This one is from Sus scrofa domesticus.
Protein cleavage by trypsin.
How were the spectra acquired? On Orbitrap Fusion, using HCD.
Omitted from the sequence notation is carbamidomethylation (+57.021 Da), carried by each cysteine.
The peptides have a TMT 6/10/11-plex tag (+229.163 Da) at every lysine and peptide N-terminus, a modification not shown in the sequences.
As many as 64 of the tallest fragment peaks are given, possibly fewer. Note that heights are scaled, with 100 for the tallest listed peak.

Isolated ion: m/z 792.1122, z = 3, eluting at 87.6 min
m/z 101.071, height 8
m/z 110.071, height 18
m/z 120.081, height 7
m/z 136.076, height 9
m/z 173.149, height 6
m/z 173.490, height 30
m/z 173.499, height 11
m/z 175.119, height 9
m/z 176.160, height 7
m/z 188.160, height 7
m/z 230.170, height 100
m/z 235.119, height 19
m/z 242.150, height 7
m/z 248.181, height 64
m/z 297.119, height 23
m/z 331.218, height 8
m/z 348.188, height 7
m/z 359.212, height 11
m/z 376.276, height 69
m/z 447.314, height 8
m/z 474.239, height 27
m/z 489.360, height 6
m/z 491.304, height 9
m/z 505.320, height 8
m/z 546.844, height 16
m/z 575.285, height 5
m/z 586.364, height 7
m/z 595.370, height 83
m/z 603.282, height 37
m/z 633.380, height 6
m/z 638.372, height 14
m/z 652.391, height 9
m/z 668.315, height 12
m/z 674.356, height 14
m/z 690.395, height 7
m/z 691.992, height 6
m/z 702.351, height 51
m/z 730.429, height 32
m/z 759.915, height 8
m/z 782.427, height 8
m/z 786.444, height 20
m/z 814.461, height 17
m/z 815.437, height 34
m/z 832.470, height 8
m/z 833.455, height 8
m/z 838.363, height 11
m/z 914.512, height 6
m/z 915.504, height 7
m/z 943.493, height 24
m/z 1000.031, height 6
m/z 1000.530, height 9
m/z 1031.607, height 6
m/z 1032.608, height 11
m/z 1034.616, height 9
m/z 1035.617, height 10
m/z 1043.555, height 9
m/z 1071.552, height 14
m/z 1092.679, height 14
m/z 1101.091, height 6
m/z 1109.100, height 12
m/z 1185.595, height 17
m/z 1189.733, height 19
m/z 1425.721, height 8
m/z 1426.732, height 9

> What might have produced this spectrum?
EDQ[+0.9840]VLQQNPPKFDK, probability 0.99

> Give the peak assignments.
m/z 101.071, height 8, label imm(Q)
m/z 110.071, height 18, label ?
m/z 120.081, height 7, label imm(F)
m/z 136.076, height 9, label ?
m/z 173.149, height 6, label ?
m/z 173.490, height 30, label ?
m/z 173.499, height 11, label ?
m/z 175.119, height 9, label ?
m/z 176.160, height 7, label ?
m/z 188.160, height 7, label ?
m/z 230.170, height 100, label whole tag
m/z 235.119, height 19, label ?
m/z 242.150, height 7, label int LQ
m/z 248.181, height 64, label ?
m/z 297.119, height 23, label ?
m/z 331.218, height 8, label a1
m/z 348.188, height 7, label ?
m/z 359.212, height 11, label b1
m/z 376.276, height 69, label y1
m/z 447.314, height 8, label ?
m/z 474.239, height 27, label b2
m/z 489.360, height 6, label ?
m/z 491.304, height 9, label y2
m/z 505.320, height 8, label ?
m/z 546.844, height 16, label y5^2
m/z 575.285, height 5, label a3
m/z 586.364, height 7, label y6-H2O^2
m/z 595.370, height 83, label y6^2
m/z 603.282, height 37, label b3
m/z 633.380, height 6, label ?
m/z 638.372, height 14, label y3
m/z 652.391, height 9, label y7^2
m/z 668.315, height 12, label ?
m/z 674.356, height 14, label a4
m/z 690.395, height 7, label ?
m/z 691.992, height 6, label ?
m/z 702.351, height 51, label b4
m/z 730.429, height 32, label ?
m/z 759.915, height 8, label ?
m/z 782.427, height 8, label ?
m/z 786.444, height 20, label precursor-NH3^3
m/z 814.461, height 17, label int PPKFD
m/z 815.437, height 34, label b5
m/z 832.470, height 8, label ?
m/z 833.455, height 8, label ?
m/z 838.363, height 11, label ?
m/z 914.512, height 6, label ?
m/z 915.504, height 7, label a6
m/z 943.493, height 24, label b6
m/z 1000.031, height 6, label b13^2
m/z 1000.530, height 9, label b13^2+i
m/z 1031.607, height 6, label ?
m/z 1032.608, height 11, label ?
m/z 1034.616, height 9, label ?
m/z 1035.617, height 10, label ?
m/z 1043.555, height 9, label a7
m/z 1071.552, height 14, label b7
m/z 1092.679, height 14, label y5
m/z 1101.091, height 6, label ?
m/z 1109.100, height 12, label ?
m/z 1185.595, height 17, label b8
m/z 1189.733, height 19, label y6
m/z 1425.721, height 8, label ?
m/z 1426.732, height 9, label ?

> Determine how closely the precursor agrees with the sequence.
Computed m/z 792.1122, giving 0.0 ppm error.

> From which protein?
Myosin-7 (MYH7, P79293), residues 73 to 86; it is shared, with other genes numbering 21.

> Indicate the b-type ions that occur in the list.
b1, b2, b3, b4, b5, b6, b7, b8 and b13.

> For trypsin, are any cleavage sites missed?
1, after K11.